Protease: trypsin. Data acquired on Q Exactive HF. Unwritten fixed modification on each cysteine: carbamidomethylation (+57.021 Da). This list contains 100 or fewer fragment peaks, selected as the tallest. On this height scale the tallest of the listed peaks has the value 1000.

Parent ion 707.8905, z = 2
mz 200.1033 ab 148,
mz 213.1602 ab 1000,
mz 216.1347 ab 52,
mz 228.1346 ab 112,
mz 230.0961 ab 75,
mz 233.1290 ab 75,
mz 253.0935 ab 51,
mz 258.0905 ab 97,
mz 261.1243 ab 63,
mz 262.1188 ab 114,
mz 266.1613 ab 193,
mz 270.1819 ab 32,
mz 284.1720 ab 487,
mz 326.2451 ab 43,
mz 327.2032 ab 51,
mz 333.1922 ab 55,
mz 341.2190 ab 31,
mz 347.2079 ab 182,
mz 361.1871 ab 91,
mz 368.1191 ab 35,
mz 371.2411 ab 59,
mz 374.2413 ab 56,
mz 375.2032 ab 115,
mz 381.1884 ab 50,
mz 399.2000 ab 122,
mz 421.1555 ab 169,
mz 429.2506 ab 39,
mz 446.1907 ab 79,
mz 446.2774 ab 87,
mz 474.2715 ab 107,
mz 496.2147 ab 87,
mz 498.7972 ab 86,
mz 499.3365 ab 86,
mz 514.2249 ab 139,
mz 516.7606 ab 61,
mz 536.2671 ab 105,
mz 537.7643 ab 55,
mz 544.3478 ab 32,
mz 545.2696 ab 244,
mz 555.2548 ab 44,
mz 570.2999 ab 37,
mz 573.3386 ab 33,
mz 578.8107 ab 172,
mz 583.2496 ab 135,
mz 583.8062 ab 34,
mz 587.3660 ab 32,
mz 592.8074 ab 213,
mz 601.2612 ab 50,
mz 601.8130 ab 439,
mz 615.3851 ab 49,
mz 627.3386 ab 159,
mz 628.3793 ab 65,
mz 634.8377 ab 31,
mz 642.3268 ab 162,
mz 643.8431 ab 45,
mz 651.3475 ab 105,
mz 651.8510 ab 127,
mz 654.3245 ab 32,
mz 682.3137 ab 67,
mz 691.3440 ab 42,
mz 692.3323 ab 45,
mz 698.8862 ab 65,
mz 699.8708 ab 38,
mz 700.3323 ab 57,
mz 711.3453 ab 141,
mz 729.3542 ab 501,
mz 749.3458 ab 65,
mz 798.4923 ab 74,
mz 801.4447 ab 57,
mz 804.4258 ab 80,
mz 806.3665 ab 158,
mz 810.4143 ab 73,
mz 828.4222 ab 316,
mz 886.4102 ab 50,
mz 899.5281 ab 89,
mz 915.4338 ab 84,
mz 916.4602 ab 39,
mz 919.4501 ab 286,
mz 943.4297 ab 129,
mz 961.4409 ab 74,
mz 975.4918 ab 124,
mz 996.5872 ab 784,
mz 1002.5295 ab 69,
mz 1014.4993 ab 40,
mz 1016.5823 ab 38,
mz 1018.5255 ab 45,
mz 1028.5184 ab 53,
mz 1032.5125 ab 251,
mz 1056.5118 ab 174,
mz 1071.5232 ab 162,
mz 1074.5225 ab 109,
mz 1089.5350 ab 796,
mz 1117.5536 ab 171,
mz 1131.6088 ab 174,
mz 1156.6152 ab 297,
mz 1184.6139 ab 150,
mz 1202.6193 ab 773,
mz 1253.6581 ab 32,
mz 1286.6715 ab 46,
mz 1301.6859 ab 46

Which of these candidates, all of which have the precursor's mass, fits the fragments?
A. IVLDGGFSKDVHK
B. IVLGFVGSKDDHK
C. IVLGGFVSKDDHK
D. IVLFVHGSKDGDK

(C)
Matched ions (b and y): 11 for A, 18 for B, 20 for C and 9 for D.

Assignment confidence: almost certain
Labelled peaks: 284.17 is y2; 399.20 is y3; 514.22 is y4; 642.33 is y5; 729.35 is y6; 828.42 is y7; 975.49 is y8; 1032.51 is y9; 516.76 is y9^2; 1089.54 is y10; 545.27 is y10^2; 1202.62 is y11; 601.81 is y11^2; 1301.69 is y12; 651.35 is y12^2; 213.16 is b2; 326.25 is b3; 1016.58 is b10; 1131.61 is b11; 634.84 is b12^2; 266.16 is y2-H2O; 381.19 is y3-H2O; 496.21 is y4-H2O; 711.35 is y6-H2O; 810.41 is y7-H2O; 1014.50 is y9-H2O; 1071.52 is y10-H2O; 536.27 is y10-H2O^2; 1184.61 is y11-H2O; 592.81 is y11-H2O^2; 698.89 is parent-H2O^2; 216.13 is SK internal; 228.13 is LGG internal; 253.09 is DH internal; 262.12 is GGF internal; 270.18 is VLG internal; 327.20 is VLGG internal; 361.19 is GGFV internal; 368.12 is DDH internal; 375.20 is LGGF internal; 446.19 is SKDD internal; 651.85 is y12^2+i
Likely co-fragmented peptide: YPCPTGIEKPVR [z=2] - 261.12 is b2; 371.24 is y3; 421.16 is b3; 499.34 is y4; 628.38 is y5; 899.53 is y8; 996.59 is y9; 1156.62 is y10